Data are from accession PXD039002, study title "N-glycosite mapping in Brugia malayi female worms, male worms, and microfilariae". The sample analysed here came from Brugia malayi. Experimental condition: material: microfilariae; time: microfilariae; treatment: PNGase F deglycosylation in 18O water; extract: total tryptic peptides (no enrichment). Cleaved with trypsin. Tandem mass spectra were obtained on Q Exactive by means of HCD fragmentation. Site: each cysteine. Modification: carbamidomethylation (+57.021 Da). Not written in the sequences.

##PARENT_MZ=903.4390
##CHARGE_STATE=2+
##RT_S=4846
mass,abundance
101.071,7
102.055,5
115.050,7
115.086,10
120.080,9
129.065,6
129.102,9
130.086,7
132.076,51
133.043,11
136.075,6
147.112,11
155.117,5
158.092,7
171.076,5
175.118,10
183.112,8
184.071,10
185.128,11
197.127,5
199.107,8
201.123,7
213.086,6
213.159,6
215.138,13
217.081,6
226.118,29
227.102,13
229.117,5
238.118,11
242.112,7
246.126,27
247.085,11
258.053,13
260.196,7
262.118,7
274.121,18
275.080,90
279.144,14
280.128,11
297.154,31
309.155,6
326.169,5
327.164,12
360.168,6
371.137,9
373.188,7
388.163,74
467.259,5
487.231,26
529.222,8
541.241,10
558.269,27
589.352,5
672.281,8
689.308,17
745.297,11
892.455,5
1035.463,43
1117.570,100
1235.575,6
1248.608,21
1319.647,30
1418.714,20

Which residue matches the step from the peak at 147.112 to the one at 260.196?
A gap of 113.084 fits leucine or isoleucine (L/I), residue mass 113.084.

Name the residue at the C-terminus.
Lysine, written K.

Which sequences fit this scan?
NCIVAMPQTSDTDLLK, probability 0.99

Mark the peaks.
- 101.071: imm. Q
- 129.102: y1-H2O
- 130.086: y1-NH3
- 133.043: imm. C(cam)
- 147.112: y1
- 201.123: int. DL-CO
- 213.159: int. IV
- 217.081: int. DT
- 226.118: int. PQ
- 229.117: int. DL
- 246.126: int. CI-CO
- 247.085: a2
- 258.053: b2-NH3
- 260.196: y2
- 274.121: int. CI
- 275.080: b2
- 309.155: int. PQT-H2O
- 327.164: int. PQT
- 360.168: a3
- 371.137: b3-NH3
- 373.188: int. CIV
- 388.163: b3
- 487.231: b4
- 529.222: int. PQTSD
- 541.241: b5-NH3
- 558.269: b5
- 589.352: y5
- 672.281: b6-NH3
- 689.308: b6
- 892.455: y8
- 1117.570: y10
- 1248.608: y11
- 1319.647: y12
- 1418.714: y13

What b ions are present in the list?
b2, b3, b4, b5 and b6.

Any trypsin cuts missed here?
It has none.

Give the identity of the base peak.
What appears at m/z 1117.570 is y10, namely the last 10 residues (PQTSDTDLLK), charge 1+.

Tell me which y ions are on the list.
y1, y2, y5, y8, y10, y11, y12 and y13.